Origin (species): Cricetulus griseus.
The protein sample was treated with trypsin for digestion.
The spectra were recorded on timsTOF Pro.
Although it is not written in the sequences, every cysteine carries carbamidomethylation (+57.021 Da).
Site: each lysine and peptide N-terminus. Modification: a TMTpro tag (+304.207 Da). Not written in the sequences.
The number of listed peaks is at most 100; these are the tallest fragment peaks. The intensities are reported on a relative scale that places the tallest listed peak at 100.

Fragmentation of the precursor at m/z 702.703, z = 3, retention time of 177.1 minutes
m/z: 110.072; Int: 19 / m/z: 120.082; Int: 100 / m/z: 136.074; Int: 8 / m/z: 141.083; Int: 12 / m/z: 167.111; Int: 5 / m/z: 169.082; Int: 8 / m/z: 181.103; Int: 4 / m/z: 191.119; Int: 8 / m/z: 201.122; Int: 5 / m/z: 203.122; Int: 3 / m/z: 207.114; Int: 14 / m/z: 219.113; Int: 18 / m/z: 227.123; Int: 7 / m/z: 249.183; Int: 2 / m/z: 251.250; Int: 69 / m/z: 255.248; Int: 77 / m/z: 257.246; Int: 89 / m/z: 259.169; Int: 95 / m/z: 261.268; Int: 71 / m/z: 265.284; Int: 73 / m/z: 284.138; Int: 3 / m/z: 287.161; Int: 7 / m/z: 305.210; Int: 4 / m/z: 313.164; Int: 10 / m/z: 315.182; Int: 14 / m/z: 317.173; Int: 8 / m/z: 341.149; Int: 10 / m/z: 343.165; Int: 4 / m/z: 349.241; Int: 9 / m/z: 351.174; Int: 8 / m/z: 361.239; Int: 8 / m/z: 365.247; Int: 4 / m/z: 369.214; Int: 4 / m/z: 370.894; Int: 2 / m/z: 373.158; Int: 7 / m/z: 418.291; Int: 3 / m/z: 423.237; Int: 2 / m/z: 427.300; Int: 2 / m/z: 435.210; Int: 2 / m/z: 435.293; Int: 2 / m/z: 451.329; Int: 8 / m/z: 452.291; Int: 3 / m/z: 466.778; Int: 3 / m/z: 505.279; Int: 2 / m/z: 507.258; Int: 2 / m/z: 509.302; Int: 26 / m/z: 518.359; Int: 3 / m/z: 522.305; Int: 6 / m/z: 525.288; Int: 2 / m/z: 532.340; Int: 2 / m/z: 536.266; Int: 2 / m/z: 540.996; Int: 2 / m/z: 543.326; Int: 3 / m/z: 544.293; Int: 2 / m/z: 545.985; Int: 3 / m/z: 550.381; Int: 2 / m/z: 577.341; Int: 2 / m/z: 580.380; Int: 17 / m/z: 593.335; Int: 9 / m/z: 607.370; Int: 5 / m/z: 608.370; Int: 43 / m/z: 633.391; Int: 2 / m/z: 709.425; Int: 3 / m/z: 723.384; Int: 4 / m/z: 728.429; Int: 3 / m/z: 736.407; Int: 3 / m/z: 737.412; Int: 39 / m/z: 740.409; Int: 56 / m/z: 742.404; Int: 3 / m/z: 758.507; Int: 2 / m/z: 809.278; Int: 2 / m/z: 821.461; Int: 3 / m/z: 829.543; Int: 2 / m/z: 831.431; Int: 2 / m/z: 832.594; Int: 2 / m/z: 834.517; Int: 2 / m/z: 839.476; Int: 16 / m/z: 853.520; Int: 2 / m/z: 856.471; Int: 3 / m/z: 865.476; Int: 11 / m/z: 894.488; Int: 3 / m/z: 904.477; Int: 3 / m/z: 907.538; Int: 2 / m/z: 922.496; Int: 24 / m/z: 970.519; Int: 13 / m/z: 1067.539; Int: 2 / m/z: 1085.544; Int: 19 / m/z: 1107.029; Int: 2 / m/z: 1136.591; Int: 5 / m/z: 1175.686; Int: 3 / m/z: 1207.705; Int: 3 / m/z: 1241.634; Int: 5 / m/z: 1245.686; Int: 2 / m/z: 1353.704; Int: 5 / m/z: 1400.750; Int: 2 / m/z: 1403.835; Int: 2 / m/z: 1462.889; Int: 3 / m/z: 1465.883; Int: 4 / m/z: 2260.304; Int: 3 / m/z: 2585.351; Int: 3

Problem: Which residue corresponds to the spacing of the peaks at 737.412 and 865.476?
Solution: Here the gap is 128.064, a match for glutamine (Q) with its residue mass of 128.059.

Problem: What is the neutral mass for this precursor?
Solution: 2105.087 Da, obtained as 3 × (m/z − 1.00728).

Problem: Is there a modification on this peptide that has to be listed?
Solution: The answer is no.

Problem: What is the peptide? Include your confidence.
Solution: FGVEQGVDMVFASFIR (confidence 0.99)

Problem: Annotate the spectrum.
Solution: 522.305 y4; 593.335 y5; 740.409 y6; 839.476 y7; 970.519 y8; 1085.544 y9; 1241.634 y11; 509.302 b2; 608.370 b3; 737.412 b4; 865.476 b5; 922.496 b6; 1136.591 b8; 505.279 y4-NH3; 723.384 y6-NH3; 821.461 y7-H2O; 1067.539 y9-H2O; 904.477 b6-H2O; 580.380 a3; 709.425 a4; 120.082 immonium F